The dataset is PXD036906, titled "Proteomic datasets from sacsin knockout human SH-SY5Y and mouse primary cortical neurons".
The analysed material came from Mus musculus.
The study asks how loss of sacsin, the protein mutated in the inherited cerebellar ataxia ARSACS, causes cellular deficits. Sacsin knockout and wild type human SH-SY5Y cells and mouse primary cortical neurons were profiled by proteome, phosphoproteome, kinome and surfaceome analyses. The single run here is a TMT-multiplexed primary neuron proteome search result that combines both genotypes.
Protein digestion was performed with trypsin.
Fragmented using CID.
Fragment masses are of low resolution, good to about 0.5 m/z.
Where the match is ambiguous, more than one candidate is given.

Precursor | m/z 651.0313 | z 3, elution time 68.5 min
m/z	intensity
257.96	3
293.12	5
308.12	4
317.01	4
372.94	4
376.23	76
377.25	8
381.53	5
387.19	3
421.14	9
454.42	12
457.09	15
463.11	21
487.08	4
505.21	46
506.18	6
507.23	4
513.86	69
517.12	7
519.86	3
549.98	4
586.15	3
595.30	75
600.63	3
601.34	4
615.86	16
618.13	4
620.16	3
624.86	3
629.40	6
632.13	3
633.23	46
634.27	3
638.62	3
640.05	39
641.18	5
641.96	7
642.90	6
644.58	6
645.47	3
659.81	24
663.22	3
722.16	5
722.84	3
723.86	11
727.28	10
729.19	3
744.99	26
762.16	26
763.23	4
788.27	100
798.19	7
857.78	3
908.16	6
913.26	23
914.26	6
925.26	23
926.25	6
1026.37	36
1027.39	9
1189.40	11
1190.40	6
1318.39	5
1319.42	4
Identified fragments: 317.01: y(3)++ | 376.23: y(1)+ | 377.25: y(1)+ iso1 | 381.53: y(4)++ | 457.09: b(7)++ | 463.11: y(5)++ | 487.08: y(2)-H2O+ | 505.21: y(2)+ | 506.18: y(2)+ iso1 | 513.86: b(8)++ | 517.12: b(3)+ | 519.86: y(6)++ | 595.30: b(9)++ | 633.23: y(3)+ | 634.27: y(3)+ iso1 | 659.81: b(10)++ | 723.86: b(11)++ | 727.28: b(5)+ | 762.16: y(4)+ | 763.23: y(4)+ iso1 | 788.27: b(12)++ | 798.19: b(6)+ | 913.26: b(7)+ | 914.26: b(7)+ iso1 | 925.26: y(5)+ | 926.25: y(5)+ iso1 | 1026.37: b(8)+ | 1027.39: b(8)+ iso1 | 1189.40: b(9)+ | 1190.40: b(9)+ iso1 | 1318.39: b(10)+ | 1319.42: b(10)+ iso1
Interpretation: [TMT6plex]-VSTPIADIYEQEK[TMT6plex]
Confidence: 0.99
Modifications: a TMT 6/10/11-plex tag on the N-terminus and a TMT 6/10/11-plex tag on K13
Error: +0.3 ppm
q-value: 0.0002
Source protein: Microtubule-associated protein 1 light chain 3 alpha (Map1lc3a, Q91VR7)
Protein positions: 91-103
Organism: Mus musculus
Neutral mass: 1950.072 Da
Order taken from the database: V1-T3, P4-I5